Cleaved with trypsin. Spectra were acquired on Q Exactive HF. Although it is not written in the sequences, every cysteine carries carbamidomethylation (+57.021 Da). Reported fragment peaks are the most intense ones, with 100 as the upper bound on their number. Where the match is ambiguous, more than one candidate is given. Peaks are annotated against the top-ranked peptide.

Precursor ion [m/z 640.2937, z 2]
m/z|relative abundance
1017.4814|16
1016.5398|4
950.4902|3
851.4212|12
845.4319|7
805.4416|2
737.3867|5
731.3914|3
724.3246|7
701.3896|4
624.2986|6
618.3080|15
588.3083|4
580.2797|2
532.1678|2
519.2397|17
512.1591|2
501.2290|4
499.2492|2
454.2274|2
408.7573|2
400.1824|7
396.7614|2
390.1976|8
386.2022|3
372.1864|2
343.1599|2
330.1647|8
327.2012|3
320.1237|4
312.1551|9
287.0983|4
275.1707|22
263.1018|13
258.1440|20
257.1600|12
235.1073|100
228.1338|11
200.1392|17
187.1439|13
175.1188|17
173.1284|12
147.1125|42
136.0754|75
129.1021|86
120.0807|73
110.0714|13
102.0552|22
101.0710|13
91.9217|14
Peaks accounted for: y1 +K = 147.1125; y2 +Q = 275.1707; y3 +D = 390.1976; y4 +E = 519.2397; y5 +V = 618.3080; y6 +L = 731.3914; y7 +N = 845.4319; y9 +GD = 1017.4814; b2 +DF = 263.1018; b3 +G = 320.1237; y1-H2O = 129.1021; y2-H2O = 257.1600; y2-NH3 = 258.1440; y3-H2O = 372.1864; y4-H2O = 501.2290; b5-NH3 = 532.1678; a2 = 235.1073; int NL-CO = 200.1392; int NL = 228.1338; int GDN = 287.0983; int NLV = 327.2012; int DNL = 343.1599; int GDNL = 400.1824; imm Q = 101.0710; imm E = 102.0552; imm F = 120.0807
Call: DFGDNLVEDQK (99%)
Modified residues: none
Theoretical neutral mass: 1278.5728 Da
Share of listed intensity explained: 70%
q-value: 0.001
Order not shown by the fragments: D1-F2